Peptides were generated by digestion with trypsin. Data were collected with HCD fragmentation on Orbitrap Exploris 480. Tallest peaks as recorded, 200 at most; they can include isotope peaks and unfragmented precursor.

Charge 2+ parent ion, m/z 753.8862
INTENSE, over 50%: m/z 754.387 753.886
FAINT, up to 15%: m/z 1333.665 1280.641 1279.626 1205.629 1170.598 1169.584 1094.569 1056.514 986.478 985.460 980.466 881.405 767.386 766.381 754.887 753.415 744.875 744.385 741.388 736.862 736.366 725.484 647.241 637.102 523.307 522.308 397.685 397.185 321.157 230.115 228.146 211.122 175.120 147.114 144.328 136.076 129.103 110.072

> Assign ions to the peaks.
753.89 is precursor^2+, 754.39 is precursor^2+ M+1, 522.31 is y4, 985.46 is b9, 741.39 is b7, 175.12 is y1, 766.38 is y6, 980.47 is y8, 1279.63 is y11, 136.08 is Y immonium, 754.89 is precursor^2+ M+2, 1169.58 is b11, 211.12 is b2-NH3, 744.88 is precursor-H2O^2+, 228.15 is b2, 881.41 is y7, 1056.51 is b10, 523.31 is y4 M+1, 321.16 is y2-NH3, 397.19 is b4-NH3, 767.39 is y6 M+1

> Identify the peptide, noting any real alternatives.
#1 ARGELVDEDALYR | 99%

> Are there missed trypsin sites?
Missed sites: 1, after R2.

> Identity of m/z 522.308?
What appears at m/z 522.308 is y4, namely the last 4 residues (ALYR), charge 1+.

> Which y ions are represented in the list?
y1, y4, y6, y7, y8 and y11.